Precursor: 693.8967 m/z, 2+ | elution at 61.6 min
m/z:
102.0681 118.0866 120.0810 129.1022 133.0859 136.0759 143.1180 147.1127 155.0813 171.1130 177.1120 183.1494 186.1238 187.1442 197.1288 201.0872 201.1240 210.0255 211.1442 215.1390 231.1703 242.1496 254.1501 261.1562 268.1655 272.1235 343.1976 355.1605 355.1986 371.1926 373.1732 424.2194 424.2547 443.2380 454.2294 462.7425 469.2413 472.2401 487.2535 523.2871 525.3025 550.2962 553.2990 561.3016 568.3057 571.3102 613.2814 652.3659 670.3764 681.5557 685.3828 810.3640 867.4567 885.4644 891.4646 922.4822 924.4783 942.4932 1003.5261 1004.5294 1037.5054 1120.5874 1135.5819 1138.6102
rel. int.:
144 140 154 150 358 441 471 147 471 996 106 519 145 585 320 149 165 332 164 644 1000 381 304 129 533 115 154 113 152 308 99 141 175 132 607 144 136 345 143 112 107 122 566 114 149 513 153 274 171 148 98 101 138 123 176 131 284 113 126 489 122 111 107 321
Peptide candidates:
1. VAAETVVNTGLTLV [99%]
Mods: none
Elemental formula: C61H107N15O21
Theoretical neutral mass: 1385.7766 Da
From protein: S-adenosylmethionine synthase (metK, P72871)
Organism: Synechocystis sp.
Precursor neutral mass: 1385.779 Da
Peak labels:
y2	231.1703
b2	171.1130
internal-LT	215.1390
b5-H2O	454.2294
internal-LT-CO	187.1442
b6-H2O	553.2990
b6	571.3102
a2	143.1180
b3	242.1496
b5	472.2401
b12-H2O	1138.6102
internal-LT-H2O	197.1288
b4	371.1926
b10-H2O	924.4783
b7-H2O	652.3659
b7	670.3764
internal-TV	201.1240
a4	343.1976
internal-AE	201.0872
y1	118.0866
b9-H2O	867.4567
b9	885.4644
internal-AAE	272.1235
b10	942.4932
internal-AAET	373.1732
p-NH3 2+	685.3828

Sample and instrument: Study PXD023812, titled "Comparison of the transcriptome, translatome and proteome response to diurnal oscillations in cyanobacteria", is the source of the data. The specimen is from Synechocystis sp. PCC 6803 substr. GT-I. Conditions of this sample: strain: PCC 6803 substrain GT-I; material: cells; medium: BG-11; setting: turbidostat photobioreactor, artificial day-night light regime, 7% CO2. Proteins were cut into peptides with trypsin. Fragment spectra were generated by HCD and measured on Q Exactive HF.